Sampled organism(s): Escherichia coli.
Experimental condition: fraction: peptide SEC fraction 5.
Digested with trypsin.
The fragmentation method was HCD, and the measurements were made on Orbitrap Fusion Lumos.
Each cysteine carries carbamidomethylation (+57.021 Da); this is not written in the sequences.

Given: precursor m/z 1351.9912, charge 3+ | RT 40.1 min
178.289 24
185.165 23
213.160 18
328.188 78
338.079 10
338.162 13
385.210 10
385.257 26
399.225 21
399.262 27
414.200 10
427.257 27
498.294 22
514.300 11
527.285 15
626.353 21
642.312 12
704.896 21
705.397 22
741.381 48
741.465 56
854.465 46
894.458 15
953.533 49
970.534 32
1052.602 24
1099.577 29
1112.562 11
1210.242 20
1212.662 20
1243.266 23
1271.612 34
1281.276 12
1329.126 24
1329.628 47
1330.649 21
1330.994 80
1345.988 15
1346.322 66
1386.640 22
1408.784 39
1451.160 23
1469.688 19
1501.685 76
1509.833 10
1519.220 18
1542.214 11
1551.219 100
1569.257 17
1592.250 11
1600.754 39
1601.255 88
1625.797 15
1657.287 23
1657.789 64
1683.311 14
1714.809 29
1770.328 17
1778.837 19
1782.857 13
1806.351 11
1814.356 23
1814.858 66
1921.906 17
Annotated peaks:
  385.257 y3 +PLR
  514.300 y4 +E
  741.465 y6 +VK
  970.534 y9 +GGD
  1099.577 y10 +E
  1212.662 y11 +I
  1408.784 y13 +PV
  704.896 y13 2+
  1509.833 y14 +T
  894.458 y16 2+ +MM(+15.99)
  1112.562 y20 2+
  1271.612 y23 2+ +CGT
  1329.126 y24 2+ +D
  1386.640 y25 2+ +D
  1451.160 y26 2+ +E
  1501.685 y27 2+ +T
  1551.219 y28 2+ +V
  1600.754 y29 2+ +V
  1657.287 y30 2+ +L
  1714.809 y31 2+ +D
  1778.837 y32 2+ +Q
  1814.356 y33 2+ +A
  1281.276 y35 3+ +DV
  213.160 b2 +LV
  328.188 b3 +D
  427.257 b4 +V
  498.294 b5 +A
  626.353 b6 +Q
  741.381 b7 +D
  854.465 b8 +L
  953.533 b9 +V
  1052.602 b10 +V
  1519.220 y28-CH4SO 2+
  1542.214 y28-H2O 2+
  1592.250 y29-NH3 2+
  1770.328 y32-NH3 2+
  1469.688 b27-NH3 2+
  185.165 a2
  399.262 a4
  1345.988 precursor-H2O 3+
  1346.322 precursor-NH3 3+
  385.210 internal VDVA
  399.225 internal VIEG
  414.200 internal DVAQ
  705.397 y13 2+ isotope
  1329.628 y24 2+ isotope
  1601.255 y29 2+ isotope
  1657.789 y30 2+ isotope
  1814.858 y33 2+ isotope
First choice: LVDVAQDLVVTEDDCGTHEGIMM(+15.99)TPVIEGGDVKEPLR
How sure: 0.55
Close rivals: LVDVAQDLVVTEDDCGTHEGIM(+15.99)MTPVIEGGDVKEPLR 0.45
The peaks do not settle the modification site.
From protein: DNA-directed RNA polymerase subunit beta' (rpoC, P0A8T8) | Taxon: Escherichia coli | Observed mass: 4052.952 Da